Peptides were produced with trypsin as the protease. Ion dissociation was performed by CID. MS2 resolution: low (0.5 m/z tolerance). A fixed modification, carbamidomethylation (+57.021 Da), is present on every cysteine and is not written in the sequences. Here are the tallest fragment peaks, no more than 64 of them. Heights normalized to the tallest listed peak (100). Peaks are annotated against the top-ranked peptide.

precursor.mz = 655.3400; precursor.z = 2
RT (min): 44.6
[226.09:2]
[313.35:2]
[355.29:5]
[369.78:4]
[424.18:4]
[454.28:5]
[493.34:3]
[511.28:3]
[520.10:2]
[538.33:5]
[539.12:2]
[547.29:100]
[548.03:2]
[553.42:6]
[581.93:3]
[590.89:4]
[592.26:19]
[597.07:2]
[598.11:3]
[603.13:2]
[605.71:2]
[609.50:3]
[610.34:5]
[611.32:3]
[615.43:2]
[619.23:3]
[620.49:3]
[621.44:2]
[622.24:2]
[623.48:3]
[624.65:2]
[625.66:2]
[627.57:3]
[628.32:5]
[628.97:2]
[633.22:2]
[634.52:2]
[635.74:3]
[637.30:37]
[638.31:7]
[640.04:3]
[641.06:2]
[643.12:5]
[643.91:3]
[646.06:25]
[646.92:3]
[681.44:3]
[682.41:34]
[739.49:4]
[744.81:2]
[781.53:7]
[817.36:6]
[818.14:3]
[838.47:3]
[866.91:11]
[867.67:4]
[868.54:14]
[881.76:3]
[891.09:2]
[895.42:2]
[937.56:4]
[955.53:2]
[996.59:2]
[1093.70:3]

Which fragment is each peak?
- y_3 +AEK[Label:13C(6)15N(2)], 355.29
- y_4 +V, 454.28
- y_5 +V, 553.42
- y_6 +E, 682.41
- y_7 +V, 781.53
- y_8 +S, 868.54
- y_9 +Q, 996.59
- y_10 +P, 1093.70
- y_10^2+, 547.29
- y_11^2+ +S, 590.89
- b_6, 628.32
- b_9 +EVV, 955.53
- b_4-H2O, 424.18
- b_5-H2O, 511.28
- b_6-H2O, 610.34
- b_8-H2O, 838.47
- b_9-H2O, 937.56
- precursor-H2O^2+, 646.06

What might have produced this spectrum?
ESPQSVEVVAEK[Label:13C(6)15N(2)] (99%)

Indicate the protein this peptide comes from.
Alanine racemase (alr, A6QIR5), residues 337 to 348.